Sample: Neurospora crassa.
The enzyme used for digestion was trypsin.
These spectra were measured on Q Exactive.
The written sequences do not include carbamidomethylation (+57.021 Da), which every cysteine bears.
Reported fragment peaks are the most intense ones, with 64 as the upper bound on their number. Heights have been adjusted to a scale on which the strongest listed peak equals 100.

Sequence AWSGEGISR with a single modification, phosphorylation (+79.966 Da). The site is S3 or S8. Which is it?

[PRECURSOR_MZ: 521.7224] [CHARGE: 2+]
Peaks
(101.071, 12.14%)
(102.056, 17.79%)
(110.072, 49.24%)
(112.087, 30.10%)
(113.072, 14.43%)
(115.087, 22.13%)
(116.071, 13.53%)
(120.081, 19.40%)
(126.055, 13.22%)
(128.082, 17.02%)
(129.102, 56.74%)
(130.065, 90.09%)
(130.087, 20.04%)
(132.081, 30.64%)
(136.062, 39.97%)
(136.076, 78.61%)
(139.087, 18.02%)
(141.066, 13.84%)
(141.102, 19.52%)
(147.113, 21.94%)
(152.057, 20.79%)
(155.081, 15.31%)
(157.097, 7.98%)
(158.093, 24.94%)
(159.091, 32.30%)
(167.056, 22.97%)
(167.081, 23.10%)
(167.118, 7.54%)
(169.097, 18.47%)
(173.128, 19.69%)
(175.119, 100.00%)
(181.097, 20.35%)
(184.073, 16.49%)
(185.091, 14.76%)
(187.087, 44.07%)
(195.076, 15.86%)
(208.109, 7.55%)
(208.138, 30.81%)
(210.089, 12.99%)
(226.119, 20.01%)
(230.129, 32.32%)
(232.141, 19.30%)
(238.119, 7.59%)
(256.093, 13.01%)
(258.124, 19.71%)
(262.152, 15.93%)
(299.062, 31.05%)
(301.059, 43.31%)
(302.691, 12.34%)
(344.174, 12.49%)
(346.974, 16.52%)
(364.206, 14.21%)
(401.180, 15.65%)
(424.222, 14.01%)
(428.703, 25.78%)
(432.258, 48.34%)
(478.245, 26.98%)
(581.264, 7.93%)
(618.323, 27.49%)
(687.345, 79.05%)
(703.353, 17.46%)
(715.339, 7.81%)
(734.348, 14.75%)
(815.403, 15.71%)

Judged by y2 at 262.152, y4 at 432.258 and y6 at 618.323, the fit is to S3 and not to S8. The modified residue is S3: AWS(+79.97)GEGISR.

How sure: secure
Peak identities: 102.056 (E immonium), 112.087 (R-NH3 immonium), 158.093 (y1-NH3), 159.091 (W immonium), 175.119 (y1), 230.129 (a2), 258.124 (b2), 262.152 (y2), 344.174 (y7-H3PO4++), 432.258 (y4), 618.323 (y6), 687.345 (y7-H3PO4)